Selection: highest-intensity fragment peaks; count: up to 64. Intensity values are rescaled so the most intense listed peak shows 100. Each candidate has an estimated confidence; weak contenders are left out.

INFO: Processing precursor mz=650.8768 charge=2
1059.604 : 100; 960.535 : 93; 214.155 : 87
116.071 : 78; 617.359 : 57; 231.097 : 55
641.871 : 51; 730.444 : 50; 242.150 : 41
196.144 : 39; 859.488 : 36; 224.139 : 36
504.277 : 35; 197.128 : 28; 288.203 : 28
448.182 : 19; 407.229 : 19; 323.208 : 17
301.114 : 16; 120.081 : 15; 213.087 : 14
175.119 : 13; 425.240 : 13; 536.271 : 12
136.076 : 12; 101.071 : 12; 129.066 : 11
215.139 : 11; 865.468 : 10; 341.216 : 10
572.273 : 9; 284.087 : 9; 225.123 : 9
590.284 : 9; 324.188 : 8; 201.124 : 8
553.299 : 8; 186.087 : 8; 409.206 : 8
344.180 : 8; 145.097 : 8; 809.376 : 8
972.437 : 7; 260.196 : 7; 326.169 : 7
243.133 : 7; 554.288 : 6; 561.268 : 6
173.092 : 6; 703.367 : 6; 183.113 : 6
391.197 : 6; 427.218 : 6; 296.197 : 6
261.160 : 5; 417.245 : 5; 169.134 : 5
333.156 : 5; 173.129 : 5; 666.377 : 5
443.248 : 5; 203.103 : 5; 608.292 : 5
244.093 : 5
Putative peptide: QIVTEIISEIR (99%)
Elemental formula: C57H101N15O19; Theoretical neutral mass: 1299.7398 Da; Error: -0.6 ppm; Explained intensity: 68%; Bond coverage: 9 of 10; Source protein: Condensin complex subunit 3 (NCAPG, Q9BPX3); Residues: 460-470; Measured neutral mass: 1299.739 Da; Stretches of unproven order: Q1-I2
Assigned peaks: y(1) +R 175.119; y(2) +I 288.203; y(3) +E 417.245; y(4) +S 504.277; y(5) +I 617.359; y(6) +I 730.444; y(7) +E 859.488; y(8) +T 960.535; y(9) +V 1059.604; b(2) +QI 242.150; b(3) +V 341.216; b(2)-H2O 224.139; b(2)-NH3 225.123; b(3)-H2O 323.208; b(3)-NH3 324.188; b(4)-NH3 425.240; b(5)-H2O 553.299; b(6)-H2O 666.377; a(1) 101.071; a(2) 214.155; prec-H2O++ 641.871; int. VT-CO 173.129; int. VT-H2O 183.113; int. VT 201.124; int. TE-CO 203.103; int. TE-H2O 213.087; int. EI-CO 215.139; int. TE 231.097; int. EI 243.133; int. TEI-H2O 326.169; int. TEI 344.180; int. IVTE 443.248

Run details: Species sampled: Homo sapiens. Fragmentation was carried out by HCD.